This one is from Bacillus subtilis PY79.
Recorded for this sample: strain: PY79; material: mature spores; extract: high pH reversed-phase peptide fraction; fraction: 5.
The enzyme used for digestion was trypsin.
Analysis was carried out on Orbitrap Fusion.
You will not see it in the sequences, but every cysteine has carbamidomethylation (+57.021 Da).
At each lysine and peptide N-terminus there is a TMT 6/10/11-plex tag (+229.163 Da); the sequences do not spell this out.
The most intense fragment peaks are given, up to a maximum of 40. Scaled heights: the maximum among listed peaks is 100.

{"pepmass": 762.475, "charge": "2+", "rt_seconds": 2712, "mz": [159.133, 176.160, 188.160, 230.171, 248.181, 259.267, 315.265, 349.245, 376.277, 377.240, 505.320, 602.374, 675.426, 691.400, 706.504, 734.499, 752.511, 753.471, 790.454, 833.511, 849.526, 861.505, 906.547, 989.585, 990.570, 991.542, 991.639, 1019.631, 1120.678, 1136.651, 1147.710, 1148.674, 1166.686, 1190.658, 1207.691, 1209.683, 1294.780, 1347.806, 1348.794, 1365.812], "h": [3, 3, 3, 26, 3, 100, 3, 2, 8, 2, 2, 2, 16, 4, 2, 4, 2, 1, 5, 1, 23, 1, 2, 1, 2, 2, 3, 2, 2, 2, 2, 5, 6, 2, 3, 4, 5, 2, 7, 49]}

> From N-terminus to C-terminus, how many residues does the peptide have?
It has 7 residues.

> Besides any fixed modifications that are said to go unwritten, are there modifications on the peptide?
No, none.

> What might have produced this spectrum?
FKDGLEK
How sure: 99%

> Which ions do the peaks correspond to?
tag ion = 230.171, a(1) = 349.245, y(1) = 376.277, b(1) = 377.240, y(2) = 505.320, y(4) = 675.426, a(2) = 706.504, b(2) = 734.499, parent-H2O^2+ = 753.471, y(5) = 790.454, b(3) = 849.526, b(4) = 906.547, a(5) = 991.639, b(5) = 1019.631, a(6) = 1120.678, y(6) = 1147.710, b(6) = 1148.674

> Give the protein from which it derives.
Signal recognition particle receptor FtsY (ftsY, P51835), residues 22 to 28.

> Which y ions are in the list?
y1, y2, y4, y5 and y6.